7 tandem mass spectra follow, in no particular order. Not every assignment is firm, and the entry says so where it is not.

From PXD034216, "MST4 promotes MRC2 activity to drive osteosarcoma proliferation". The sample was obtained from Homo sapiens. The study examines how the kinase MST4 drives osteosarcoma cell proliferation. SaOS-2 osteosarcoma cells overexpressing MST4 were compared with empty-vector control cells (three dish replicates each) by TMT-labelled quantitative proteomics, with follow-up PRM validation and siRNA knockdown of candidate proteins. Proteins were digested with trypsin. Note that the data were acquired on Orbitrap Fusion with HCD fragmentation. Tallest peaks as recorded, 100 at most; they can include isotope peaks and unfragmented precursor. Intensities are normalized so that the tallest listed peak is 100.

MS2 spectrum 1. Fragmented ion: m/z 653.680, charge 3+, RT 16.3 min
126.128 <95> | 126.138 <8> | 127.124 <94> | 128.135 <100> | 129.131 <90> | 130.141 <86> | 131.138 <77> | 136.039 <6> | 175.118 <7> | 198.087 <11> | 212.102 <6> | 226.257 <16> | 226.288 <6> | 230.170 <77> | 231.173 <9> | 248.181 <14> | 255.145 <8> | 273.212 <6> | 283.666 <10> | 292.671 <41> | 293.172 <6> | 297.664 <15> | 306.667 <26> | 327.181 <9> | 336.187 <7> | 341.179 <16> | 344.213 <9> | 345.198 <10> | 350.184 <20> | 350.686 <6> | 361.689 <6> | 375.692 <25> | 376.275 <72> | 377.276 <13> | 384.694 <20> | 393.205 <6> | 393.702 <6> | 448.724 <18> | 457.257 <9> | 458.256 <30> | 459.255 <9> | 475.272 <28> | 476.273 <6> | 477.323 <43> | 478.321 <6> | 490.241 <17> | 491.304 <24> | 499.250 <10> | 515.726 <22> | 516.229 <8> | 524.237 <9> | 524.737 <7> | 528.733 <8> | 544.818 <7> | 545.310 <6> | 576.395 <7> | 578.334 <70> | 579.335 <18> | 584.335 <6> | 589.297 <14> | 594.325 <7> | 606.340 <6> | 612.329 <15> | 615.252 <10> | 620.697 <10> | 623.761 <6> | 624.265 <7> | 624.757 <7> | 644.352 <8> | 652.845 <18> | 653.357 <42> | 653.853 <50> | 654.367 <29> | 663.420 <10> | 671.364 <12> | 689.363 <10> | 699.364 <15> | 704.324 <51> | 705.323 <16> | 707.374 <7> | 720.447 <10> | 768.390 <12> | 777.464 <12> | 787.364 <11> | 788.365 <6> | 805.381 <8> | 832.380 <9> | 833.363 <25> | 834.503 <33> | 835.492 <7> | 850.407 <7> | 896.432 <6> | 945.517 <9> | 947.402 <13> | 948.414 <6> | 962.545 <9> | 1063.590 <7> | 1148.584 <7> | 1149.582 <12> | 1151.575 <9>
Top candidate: (tmt)-ASSHSS(-h2o)QTQGGGSVTK(tmt)
Confidence: 85%
Fragment assignments: reporter = 126.128, reporter = 127.124, reporter = 128.135, reporter = 129.131, reporter = 130.141, reporter = 131.138, intact tag = 230.170, intact tag iso1 = 231.173, a1 = 273.212, b4-18^2 = 297.664, b4^2 = 306.667, b5-18^2 = 341.179, b5^2 = 350.184, b5^2 iso1 = 350.686, b6-18^2 = 375.692, y1 = 376.275, y1 iso1 = 377.276, b6^2 = 384.694, b7^2 = 448.724, b3-18 = 457.257, b3 = 475.272, b3 iso1 = 476.273, y2 = 477.323, b8-18^2 = 490.241, b8^2 = 499.250, y3 = 576.395, a4 = 584.335, b4-18 = 594.325, b4 = 612.329, y4 = 663.420, a5 = 671.364, b5 = 699.364, y5 = 720.447, b6 = 768.390, y6 = 777.464, b7 = 896.432, y8-17 = 945.517, y8 = 962.545, y9 = 1063.590

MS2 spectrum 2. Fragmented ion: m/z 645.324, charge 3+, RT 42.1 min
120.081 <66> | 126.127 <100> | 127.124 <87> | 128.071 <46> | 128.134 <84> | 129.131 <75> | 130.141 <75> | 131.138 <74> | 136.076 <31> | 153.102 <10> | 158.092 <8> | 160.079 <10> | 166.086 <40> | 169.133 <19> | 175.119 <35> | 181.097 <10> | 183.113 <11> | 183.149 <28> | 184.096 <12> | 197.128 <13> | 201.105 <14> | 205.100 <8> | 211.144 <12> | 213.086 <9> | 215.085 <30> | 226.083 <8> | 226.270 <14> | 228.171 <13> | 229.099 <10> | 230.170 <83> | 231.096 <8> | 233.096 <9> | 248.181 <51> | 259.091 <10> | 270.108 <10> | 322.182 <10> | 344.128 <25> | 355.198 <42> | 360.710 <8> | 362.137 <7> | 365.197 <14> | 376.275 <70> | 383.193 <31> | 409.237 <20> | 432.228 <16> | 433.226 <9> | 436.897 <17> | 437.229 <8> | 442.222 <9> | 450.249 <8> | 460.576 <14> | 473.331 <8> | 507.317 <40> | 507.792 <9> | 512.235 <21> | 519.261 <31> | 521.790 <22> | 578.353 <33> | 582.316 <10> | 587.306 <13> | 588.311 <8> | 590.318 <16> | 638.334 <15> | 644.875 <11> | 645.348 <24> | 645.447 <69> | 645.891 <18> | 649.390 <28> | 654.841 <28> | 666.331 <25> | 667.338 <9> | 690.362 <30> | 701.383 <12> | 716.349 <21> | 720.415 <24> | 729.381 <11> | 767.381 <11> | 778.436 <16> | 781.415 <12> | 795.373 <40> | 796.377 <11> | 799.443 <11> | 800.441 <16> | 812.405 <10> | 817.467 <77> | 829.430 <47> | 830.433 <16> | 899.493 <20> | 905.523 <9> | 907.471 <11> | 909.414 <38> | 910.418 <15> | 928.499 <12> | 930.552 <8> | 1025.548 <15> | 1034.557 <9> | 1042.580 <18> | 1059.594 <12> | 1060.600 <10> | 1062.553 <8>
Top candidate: (tmt)-SDSFENPVLQ(deam)QHFR
Confidence: 95%
Fragment assignments: F immonium = 120.081, reporter = 126.127, reporter = 127.124, reporter = 128.134, reporter = 129.131, reporter = 130.141, reporter = 131.138, y1-17 = 158.092, y1 = 175.119, intact tag = 230.170, y2 = 322.182, b2 = 432.228, y3-17 = 442.222, b3 = 519.261, y4 = 587.306, y4 iso1 = 588.311, a4 = 638.334, b4 = 666.331, b4 iso1 = 667.338, y5 = 716.349, a5 = 767.381, b5 = 795.373, b5 iso1 = 796.377, y6-17 = 812.405, y6 = 829.430, y6 iso1 = 830.433, b6 = 909.414, b6 iso1 = 910.418, y7 = 928.499, y8 = 1025.548

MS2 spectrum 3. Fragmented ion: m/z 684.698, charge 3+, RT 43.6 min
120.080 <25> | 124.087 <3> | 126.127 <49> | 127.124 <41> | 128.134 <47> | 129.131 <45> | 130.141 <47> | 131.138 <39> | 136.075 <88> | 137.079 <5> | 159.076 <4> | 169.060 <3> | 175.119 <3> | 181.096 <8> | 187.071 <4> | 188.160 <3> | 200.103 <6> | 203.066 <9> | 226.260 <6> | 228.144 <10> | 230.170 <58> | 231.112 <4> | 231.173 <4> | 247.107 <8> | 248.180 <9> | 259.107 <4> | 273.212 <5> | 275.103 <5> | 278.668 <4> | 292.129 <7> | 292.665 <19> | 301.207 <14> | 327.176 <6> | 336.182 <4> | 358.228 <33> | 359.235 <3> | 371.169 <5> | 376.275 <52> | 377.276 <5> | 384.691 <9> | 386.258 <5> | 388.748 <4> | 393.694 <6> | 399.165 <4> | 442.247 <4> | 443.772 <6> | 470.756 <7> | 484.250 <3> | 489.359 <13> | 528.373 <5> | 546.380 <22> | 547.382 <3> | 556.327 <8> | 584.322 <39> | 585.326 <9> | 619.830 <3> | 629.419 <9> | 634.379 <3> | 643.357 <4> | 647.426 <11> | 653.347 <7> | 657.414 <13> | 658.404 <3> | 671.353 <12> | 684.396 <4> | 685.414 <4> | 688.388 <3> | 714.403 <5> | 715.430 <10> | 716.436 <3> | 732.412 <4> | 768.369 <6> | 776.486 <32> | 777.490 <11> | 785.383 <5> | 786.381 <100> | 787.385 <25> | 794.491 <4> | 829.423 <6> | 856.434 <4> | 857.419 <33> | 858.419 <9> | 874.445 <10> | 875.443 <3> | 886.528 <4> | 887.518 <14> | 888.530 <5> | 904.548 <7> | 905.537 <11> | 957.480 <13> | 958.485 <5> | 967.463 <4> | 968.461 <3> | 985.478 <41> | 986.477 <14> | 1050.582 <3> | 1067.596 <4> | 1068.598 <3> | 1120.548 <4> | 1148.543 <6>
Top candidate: (tmt)-AGPESDAQYQFT(-h2o)GIK(tmt)
Confidence: 75%
Fragment assignments: F immonium = 120.080, reporter = 126.127, reporter = 127.124, reporter = 128.134, reporter = 129.131, reporter = 130.141, reporter = 131.138, Y immonium = 136.075, Y immonium iso1 = 137.079, int. DA-28 = 159.076, int. DA = 187.071, int. AQ = 200.103, int. SD = 203.066, intact tag = 230.170, int. FT(-h2o) = 231.112, intact tag iso1 = 231.173, a1 = 273.212, int. QY = 292.129, b1 = 301.207, b2 = 358.228, y1 = 376.275, y1 iso1 = 377.276, y5^2 = 388.748, y6-18^2 = 443.772, y2 = 489.359, y3-18 = 528.373, y3 = 546.380, y3 iso1 = 547.382, a4 = 556.327, b4 = 584.322, b4 iso1 = 585.326, y4 = 629.419, a5 = 643.357, b5-18 = 653.347, b5 = 671.353, b6-18 = 768.369, y5 = 776.486, y5 iso1 = 777.490, b6 = 786.381, b6 iso1 = 787.385, a7 = 829.423, b7 = 857.419, b7 iso1 = 858.419, y6-18 = 886.528, y6-17 = 887.518, y6 = 904.548, a8 = 957.480, a8 iso1 = 958.485, b8-18 = 967.463, b8-18 iso1 = 968.461, b8 = 985.478, b8 iso1 = 986.477, y7-17 = 1050.582, a9 = 1120.548, b9 = 1148.543

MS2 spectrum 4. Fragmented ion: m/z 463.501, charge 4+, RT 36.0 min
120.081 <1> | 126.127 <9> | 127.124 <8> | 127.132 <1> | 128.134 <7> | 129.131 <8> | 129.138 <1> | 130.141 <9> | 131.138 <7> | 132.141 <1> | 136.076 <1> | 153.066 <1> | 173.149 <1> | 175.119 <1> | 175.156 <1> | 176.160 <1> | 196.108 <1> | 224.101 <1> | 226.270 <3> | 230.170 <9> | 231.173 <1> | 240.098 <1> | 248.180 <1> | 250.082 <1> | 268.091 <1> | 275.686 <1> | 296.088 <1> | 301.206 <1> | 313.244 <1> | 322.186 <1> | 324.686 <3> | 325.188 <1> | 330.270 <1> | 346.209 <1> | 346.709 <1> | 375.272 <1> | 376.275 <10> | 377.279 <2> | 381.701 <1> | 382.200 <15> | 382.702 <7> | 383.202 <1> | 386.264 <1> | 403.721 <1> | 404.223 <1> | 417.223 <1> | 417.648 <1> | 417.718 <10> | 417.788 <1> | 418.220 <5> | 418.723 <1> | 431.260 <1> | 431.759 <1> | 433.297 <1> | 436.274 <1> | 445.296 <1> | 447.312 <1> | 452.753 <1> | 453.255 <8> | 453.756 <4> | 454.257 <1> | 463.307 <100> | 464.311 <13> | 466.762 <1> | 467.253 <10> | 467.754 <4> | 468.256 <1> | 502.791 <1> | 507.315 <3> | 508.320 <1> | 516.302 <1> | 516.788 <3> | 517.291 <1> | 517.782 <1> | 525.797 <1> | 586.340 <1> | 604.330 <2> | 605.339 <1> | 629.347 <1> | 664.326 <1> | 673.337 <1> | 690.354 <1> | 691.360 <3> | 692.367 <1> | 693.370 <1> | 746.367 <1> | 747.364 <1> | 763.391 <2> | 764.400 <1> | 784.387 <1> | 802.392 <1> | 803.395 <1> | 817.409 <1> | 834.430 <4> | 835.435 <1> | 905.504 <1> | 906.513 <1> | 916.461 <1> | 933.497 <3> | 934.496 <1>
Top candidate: (tmt)-RFDDAVVQSD(-h2o)MK(tmt)
Confidence: 70%
Close rivals: (tmt)-RFDDAVVQS(-h2o)DMK(tmt) (20%)
These differ only in where the modification sits.
Fragment assignments, taking the likeliest candidate: F immonium = 120.081, reporter = 126.127, reporter = 127.124, reporter = 127.132, reporter = 128.134, reporter = 129.131, reporter = 129.138, reporter = 130.141, reporter = 131.138, reporter iso1 = 132.141, intact tag = 230.170, intact tag iso1 = 231.173, b3^2 = 324.686, b3^2 iso1 = 325.188, y1 = 376.275, y1 iso1 = 377.279, b4^2 = 382.200, b4^2 iso1 = 382.702, b4^2 iso2 = 383.202, b5^2 = 417.718, b5^2 iso1 = 418.220, b5^2 iso2 = 418.723, b6^2 = 467.253, b6^2 iso1 = 467.754, b6^2 iso2 = 468.256, y2 = 507.315, y2 iso1 = 508.320, b7^2 = 516.788, b7^2 iso1 = 517.291, y3 = 604.330, b10-17^2 = 664.326, y4 = 691.360, y4 iso1 = 692.367, y4 iso2 = 693.370, b4-17 = 746.367, b4-17 iso1 = 747.364, b4 = 763.391, b4 iso1 = 764.400, y5-17 = 802.392, y5-17 iso1 = 803.395, b5-17 = 817.409, b5 = 834.430, b5 iso1 = 835.435, a6 = 905.504, a6 iso1 = 906.513, b6 = 933.497, b6 iso1 = 934.496

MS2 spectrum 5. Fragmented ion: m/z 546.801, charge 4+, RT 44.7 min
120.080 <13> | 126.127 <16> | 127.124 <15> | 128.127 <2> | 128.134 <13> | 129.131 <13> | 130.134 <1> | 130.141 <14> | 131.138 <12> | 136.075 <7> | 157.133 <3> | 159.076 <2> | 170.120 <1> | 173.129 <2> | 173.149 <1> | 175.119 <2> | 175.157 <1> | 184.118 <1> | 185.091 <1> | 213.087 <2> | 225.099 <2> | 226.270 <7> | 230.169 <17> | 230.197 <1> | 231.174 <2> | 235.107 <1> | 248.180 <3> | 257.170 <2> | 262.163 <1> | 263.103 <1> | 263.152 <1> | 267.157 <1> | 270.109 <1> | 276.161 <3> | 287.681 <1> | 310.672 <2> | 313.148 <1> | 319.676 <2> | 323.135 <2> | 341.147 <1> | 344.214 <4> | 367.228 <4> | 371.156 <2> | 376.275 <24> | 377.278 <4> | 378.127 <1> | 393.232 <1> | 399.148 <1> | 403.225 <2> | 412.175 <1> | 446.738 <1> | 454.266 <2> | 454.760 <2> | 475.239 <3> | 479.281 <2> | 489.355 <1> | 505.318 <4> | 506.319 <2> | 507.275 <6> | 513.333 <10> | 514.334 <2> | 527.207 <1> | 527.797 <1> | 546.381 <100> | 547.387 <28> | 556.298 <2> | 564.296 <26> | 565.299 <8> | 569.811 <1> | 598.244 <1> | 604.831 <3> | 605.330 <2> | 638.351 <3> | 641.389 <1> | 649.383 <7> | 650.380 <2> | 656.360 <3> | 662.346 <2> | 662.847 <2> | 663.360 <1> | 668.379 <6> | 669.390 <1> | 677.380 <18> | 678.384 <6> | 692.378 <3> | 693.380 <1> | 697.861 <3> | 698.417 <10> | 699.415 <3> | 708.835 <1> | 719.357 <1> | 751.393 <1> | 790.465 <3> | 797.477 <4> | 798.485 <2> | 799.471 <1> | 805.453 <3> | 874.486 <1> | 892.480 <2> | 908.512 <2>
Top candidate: (tmt)-NYGILADAT(-h2o)EQVGQHK(tmt)
Confidence: 85%
Fragment assignments: reporter = 126.127, reporter = 127.124, reporter = 128.127, reporter = 128.134, reporter = 129.131, reporter = 130.134, reporter = 130.141, reporter = 131.138, Y immonium = 136.075, int. T(-h2o)E-28 = 185.091, int. T(-h2o)E = 213.087, intact tag = 230.169, intact tag iso1 = 231.174, y2^2 = 257.170, int. DAT(-h2o) = 270.109, int. T(-h2o)EQ-18 = 323.135, int. T(-h2o)EQ = 341.147, b1 = 344.214, y1 = 376.275, y1 iso1 = 377.278, int. DAT(-h2o)E = 399.148, y6-17^2 = 454.760, a2 = 479.281, b2 = 507.275, y2 = 513.333, y2 iso1 = 514.334, y7^2 = 527.797, b3 = 564.296, b3 iso1 = 565.299, y9^2 = 604.831, y9^2 iso1 = 605.330, y3 = 641.389, a4 = 649.383, y10^2 = 662.346, y10^2 iso1 = 662.847, b4 = 677.380, b4 iso1 = 678.384, y11^2 = 697.861, y4 = 698.417, y4 iso1 = 699.415, b5 = 790.465, y5 = 797.477, y5 iso1 = 798.485, y6-17 = 908.512

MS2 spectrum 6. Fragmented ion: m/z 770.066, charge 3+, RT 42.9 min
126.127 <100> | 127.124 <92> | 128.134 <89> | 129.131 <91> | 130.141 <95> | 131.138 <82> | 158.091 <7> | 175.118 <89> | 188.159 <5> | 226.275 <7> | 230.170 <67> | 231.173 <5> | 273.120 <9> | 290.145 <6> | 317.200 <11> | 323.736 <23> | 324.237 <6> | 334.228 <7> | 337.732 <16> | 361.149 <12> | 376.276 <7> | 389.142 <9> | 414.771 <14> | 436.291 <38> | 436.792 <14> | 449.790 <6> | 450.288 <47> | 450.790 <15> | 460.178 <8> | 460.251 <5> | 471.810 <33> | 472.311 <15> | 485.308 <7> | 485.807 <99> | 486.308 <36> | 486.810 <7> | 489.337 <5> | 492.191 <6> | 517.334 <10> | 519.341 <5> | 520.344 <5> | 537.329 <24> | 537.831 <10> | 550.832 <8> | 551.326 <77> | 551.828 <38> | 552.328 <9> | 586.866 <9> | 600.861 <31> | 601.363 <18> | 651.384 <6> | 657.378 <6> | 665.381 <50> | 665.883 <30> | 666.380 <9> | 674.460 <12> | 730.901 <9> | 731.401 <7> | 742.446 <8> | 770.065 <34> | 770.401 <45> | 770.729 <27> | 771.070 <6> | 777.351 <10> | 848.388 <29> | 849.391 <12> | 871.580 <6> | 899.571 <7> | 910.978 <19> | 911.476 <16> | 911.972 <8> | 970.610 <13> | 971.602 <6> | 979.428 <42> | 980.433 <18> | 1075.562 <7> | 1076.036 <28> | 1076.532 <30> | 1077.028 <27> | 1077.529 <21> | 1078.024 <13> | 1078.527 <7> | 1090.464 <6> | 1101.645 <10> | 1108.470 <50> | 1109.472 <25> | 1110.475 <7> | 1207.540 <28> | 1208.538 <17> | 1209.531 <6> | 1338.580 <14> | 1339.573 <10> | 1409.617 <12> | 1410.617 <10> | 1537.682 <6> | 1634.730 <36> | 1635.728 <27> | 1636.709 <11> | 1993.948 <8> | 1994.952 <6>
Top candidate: (tmt)-SK(tmt)PGAAMVEMAD(-h2o)GYAVDR
Confidence: 85%
Fragment assignments: reporter = 126.127, reporter = 127.124, reporter = 128.134, reporter = 129.131, reporter = 130.141, reporter = 131.138, y1-17 = 158.091, y1 = 175.118, intact tag = 230.170, intact tag iso1 = 231.173, y2-17 = 273.120, y2 = 290.145, b1 = 317.200, b2^2 = 337.732, int. AD(-h2o)GY = 389.142, b4^2 = 414.771, b5^2 = 450.288, b5^2 iso1 = 450.790, y4 = 460.251, b6^2 = 485.807, b6^2 iso1 = 486.308, b6^2 iso2 = 486.810, b7^2 = 551.326, b7^2 iso1 = 551.828, b7^2 iso2 = 552.328, b8^2 = 600.861, b8^2 iso1 = 601.363, b9^2 = 665.381, b9^2 iso1 = 665.883, b9^2 iso2 = 666.380, b2 = 674.460, b10^2 = 730.901, b10^2 iso1 = 731.401, prec^3 = 770.065, prec^3 iso1 = 770.401, prec^3 iso2 = 770.729, y7 = 777.351, y8 = 848.388, y8 iso1 = 849.391, a5 = 871.580, b5 = 899.571, b6 = 970.610, y9 = 979.428, y9 iso1 = 980.433, y10-18 = 1090.464, b7 = 1101.645, y10 = 1108.470, y10 iso1 = 1109.472, y10 iso2 = 1110.475, y11 = 1207.540, y11 iso1 = 1208.538, y11 iso2 = 1209.531, y12 = 1338.580, y12 iso1 = 1339.573, y13 = 1409.617, y13 iso1 = 1410.617, y15 = 1537.682, y16 = 1634.730, y16 iso1 = 1635.728

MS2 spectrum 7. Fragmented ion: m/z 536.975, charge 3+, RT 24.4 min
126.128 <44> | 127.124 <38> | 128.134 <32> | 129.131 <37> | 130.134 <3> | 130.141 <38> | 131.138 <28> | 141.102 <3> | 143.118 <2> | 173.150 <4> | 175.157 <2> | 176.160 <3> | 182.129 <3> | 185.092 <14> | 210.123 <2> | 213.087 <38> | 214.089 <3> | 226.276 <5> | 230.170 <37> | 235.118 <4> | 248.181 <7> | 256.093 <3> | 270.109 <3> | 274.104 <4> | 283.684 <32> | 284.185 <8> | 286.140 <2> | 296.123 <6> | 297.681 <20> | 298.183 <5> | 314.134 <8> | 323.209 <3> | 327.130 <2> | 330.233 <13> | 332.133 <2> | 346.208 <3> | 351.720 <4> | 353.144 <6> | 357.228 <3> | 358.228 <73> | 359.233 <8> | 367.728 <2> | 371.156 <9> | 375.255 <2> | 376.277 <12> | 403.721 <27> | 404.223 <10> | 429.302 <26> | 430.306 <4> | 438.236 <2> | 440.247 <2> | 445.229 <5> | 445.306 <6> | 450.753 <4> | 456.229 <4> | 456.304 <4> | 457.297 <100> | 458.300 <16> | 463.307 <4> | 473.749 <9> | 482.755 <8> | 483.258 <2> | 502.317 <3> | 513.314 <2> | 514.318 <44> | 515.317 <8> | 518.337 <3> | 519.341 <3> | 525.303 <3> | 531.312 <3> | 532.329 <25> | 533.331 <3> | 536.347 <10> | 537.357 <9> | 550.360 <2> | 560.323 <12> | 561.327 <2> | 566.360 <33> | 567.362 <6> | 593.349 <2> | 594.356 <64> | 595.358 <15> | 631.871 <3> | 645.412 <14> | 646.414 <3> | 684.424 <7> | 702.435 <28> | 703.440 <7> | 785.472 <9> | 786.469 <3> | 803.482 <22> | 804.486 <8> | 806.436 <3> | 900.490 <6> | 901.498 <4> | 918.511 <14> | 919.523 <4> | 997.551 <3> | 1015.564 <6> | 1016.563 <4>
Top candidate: (tmt)-QVHPDTGIS(-h2o)SK(tmt)
Confidence: 65%
Close rivals: (tmt)-QVHPDTGISS(-h2o)K(tmt) (25%)
These differ only in where the modification sits.
Fragment assignments, taking the likeliest candidate: reporter = 126.128, reporter = 127.124, reporter = 128.134, reporter = 129.131, reporter = 130.134, reporter = 130.141, reporter = 131.138, int. PD-28 = 185.092, int. PD = 213.087, int. PD iso1 = 214.089, intact tag = 230.170, int. HP = 235.118, int. DTG-18 = 256.093, int. DTG = 274.104, int. PDT-18 = 296.123, b3^2 = 297.681, b3^2 iso1 = 298.183, int. PDT = 314.134, y4^2 = 323.209, a1 = 330.233, b4^2 = 346.208, y5^2 = 351.720, b1 = 358.228, b1 iso1 = 359.233, int. PDTG = 371.156, y1 = 376.277, b5^2 = 403.721, b5^2 iso1 = 404.223, a2 = 429.302, a2 iso1 = 430.306, y7-18^2 = 450.753, b2 = 457.297, b2 iso1 = 458.300, y2 = 463.307, b7-18^2 = 473.749, b7^2 = 482.755, b7^2 iso1 = 483.258, y3-18 = 514.318, y3-18 iso1 = 515.317, y3 = 532.329, y3 iso1 = 533.331, a3 = 566.360, a3 iso1 = 567.362, b3 = 594.356, b3 iso1 = 595.358, y4 = 645.412, y4 iso1 = 646.414, y5-18 = 684.424, y5 = 702.435, y5 iso1 = 703.440, y6-18 = 785.472, y6-18 iso1 = 786.469, y6 = 803.482, y6 iso1 = 804.486, b5 = 806.436, y7-18 = 900.490, y7-18 iso1 = 901.498, y7 = 918.511, y7 iso1 = 919.523, y8-18 = 997.551, y8 = 1015.564, y8 iso1 = 1016.563